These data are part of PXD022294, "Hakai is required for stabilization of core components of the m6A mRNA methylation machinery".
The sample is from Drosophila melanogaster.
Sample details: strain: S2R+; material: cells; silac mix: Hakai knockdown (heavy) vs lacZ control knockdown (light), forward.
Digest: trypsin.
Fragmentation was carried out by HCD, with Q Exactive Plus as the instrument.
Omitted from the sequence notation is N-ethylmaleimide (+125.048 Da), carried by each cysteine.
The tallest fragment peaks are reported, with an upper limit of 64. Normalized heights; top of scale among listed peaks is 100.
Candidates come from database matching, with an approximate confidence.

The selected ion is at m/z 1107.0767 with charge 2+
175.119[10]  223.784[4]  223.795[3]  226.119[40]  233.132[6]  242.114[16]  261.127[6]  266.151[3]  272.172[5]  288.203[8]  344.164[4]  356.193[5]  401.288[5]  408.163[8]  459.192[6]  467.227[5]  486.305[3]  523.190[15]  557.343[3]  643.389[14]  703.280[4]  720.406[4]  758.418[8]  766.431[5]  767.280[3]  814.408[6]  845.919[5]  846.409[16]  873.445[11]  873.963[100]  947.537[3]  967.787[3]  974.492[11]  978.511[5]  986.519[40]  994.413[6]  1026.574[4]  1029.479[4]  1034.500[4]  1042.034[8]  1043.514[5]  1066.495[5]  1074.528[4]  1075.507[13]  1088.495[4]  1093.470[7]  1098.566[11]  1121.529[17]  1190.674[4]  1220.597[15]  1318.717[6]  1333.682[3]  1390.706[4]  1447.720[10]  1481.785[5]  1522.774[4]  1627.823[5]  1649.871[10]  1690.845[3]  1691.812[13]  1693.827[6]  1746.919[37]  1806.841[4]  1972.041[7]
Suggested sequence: [Acetyl]-AQPQPPAYENKNIYATLPR (high, 99%)
Precursor error: +5.0 ppm; Bond coverage: 11 of 18; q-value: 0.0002; From protein: Actin-interacting protein 1 (flr, Q9VU68); Taxon: Drosophila melanogaster
Marked peaks:
175.119	y1
272.172	y2
486.305	y4
557.343	y5
720.406	y6
947.537	y8
1318.717	y11
1481.785	y12
1649.871	y14
1746.919	y15
873.963	y15++
1972.041	y17
986.519	y17++
242.114	b2
467.227	b4
1042.034	y18-NH3++
1098.566	p-NH3++
226.119	internal QP
266.151	internal PPA